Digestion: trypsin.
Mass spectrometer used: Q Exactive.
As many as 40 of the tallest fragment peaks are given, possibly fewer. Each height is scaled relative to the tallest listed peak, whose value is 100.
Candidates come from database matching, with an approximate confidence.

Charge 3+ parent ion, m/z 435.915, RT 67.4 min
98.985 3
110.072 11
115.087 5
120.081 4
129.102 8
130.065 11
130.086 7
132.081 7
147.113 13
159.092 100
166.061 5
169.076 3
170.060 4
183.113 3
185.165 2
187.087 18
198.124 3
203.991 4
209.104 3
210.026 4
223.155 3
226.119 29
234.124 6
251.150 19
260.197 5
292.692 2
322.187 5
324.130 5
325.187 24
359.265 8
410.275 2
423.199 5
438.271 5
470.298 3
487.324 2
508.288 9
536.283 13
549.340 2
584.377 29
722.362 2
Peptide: LHADVWPQVLK (high)
Modified residues: none
Chemical formula: C62H96N16O15
Theoretical neutral mass: 1304.7241 Da
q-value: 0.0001
Order not fixed by the main ion series: L1-H2, D4-V5
Assigned peaks: 110.072 is immonium H, 129.102 is y1-H2O, 130.086 is y1-NH3, 147.113 is y1, 159.092 is immonium W, 198.124 is int PQ-CO, 209.104 is int HA, 223.155 is a2, 226.119 is int PQ, 251.150 is b2, 260.197 is y2, 292.692 is y5++, 322.187 is b3, 324.130 is int HAD, 325.187 is int PQV, 359.265 is y3, 423.199 is int HADV, 438.271 is int PQVL, 470.298 is y4-NH3, 487.324 is y4, 508.288 is a5, 536.283 is b5, 584.377 is y5, 722.362 is b6